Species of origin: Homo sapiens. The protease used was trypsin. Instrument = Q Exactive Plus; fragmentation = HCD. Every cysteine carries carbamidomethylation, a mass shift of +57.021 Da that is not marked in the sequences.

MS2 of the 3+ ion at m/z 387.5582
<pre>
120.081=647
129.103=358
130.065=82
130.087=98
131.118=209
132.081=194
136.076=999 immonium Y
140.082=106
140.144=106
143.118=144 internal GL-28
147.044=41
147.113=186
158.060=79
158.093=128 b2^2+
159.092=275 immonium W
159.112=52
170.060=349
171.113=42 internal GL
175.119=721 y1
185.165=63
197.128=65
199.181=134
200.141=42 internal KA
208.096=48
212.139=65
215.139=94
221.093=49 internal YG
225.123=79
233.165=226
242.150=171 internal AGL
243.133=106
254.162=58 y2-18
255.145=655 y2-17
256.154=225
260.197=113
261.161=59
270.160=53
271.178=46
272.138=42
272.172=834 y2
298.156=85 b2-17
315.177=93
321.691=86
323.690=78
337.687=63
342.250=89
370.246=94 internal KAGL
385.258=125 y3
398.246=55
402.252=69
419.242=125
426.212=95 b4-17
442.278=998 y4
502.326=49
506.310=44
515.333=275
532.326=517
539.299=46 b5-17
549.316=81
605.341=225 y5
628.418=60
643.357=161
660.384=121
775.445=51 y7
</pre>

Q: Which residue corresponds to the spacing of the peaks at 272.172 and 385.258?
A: The gap equals 113.086 and corresponds to leucine or isoleucine (L/I), which has a residue mass of 113.084.

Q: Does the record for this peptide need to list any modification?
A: No, none to report.

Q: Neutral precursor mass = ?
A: 1159.653 Da, where the mass equals 3 times (m/z − 1.00728).

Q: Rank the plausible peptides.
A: WKAGLYGLPR, 0.99

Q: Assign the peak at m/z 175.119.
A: The peak at m/z 175.119 belongs to y1, i.e. the last residue (R), charge 1+.

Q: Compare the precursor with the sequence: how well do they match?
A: The calculated m/z is 387.5573, so the error is +2.2 ppm.